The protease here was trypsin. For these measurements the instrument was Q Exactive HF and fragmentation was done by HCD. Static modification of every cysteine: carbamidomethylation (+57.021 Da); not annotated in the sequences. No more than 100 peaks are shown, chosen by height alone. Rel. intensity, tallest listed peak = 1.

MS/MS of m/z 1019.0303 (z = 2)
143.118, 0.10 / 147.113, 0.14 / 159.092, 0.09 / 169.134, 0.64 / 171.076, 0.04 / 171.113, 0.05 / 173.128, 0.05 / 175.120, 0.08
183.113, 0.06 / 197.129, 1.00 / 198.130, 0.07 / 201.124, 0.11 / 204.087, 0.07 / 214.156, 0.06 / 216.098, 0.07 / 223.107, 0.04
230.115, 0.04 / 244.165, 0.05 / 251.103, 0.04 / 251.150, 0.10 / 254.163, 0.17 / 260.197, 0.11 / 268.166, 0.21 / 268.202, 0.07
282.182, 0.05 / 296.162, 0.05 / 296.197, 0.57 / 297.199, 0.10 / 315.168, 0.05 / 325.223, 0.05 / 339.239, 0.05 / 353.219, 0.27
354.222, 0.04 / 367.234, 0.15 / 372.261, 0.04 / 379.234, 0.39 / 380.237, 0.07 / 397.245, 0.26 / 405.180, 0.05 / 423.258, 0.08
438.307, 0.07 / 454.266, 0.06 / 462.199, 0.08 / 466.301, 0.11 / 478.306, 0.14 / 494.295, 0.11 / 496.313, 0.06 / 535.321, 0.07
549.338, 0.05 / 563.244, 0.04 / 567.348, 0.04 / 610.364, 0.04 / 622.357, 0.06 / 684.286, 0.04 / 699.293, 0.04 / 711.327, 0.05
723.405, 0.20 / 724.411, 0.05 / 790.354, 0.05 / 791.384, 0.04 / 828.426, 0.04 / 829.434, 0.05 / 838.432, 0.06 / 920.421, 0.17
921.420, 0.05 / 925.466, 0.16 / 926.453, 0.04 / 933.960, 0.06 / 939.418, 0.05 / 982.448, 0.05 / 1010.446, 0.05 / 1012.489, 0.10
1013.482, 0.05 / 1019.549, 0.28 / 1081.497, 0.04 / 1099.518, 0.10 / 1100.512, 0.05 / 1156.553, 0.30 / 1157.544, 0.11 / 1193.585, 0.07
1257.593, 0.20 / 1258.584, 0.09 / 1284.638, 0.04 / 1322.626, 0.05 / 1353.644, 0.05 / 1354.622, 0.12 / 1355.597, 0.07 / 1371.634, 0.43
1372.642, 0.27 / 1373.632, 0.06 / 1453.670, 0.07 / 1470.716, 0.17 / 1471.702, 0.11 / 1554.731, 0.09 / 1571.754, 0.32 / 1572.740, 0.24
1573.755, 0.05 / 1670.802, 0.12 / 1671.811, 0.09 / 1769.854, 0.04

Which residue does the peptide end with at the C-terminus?
Lysine (K).

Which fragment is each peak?
y1 = 147.113 | y2 = 260.197 | y3 = 423.258 | y4 = 494.295 | y5 = 622.357 | y6 = 723.405 | y7 = 838.432 | y8 = 925.466 | y9 = 1012.489 | y10 = 1099.518 | y11 = 1156.553 | y12 = 1257.593 | y13 = 1371.634 | y14 = 1470.716 | y15 = 1571.754 | y16 = 1670.802 | y18(2+) = 933.960 | b2 = 171.113 | b3 = 268.166 | b4 = 367.234 | b5 = 466.301 | b6 = 567.348 | y10-H2O = 1081.497 | y13-H2O = 1353.644 | y13-NH3 = 1354.622 | y14-NH3 = 1453.670 | y15-NH3 = 1554.731 | b6-H2O = 549.338 | a2 = 143.118 | a4 = 339.239 | a5 = 438.307 | internal PVV = 296.197 | internal TVN = 315.168 | internal PVVT = 397.245 | internal PVVTV = 496.313 | internal PVV M+1 = 297.199 | y6 M+1 = 724.411 | y10 M+1 = 1100.512 | y13 M+1 = 1372.642 | y16 M+1 = 1671.811

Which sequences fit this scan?
GIPVVTVNTGSSSDTQAYLK (99%)

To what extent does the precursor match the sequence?
The m/z should be 1019.0286 in theory, so the error is +1.7 ppm.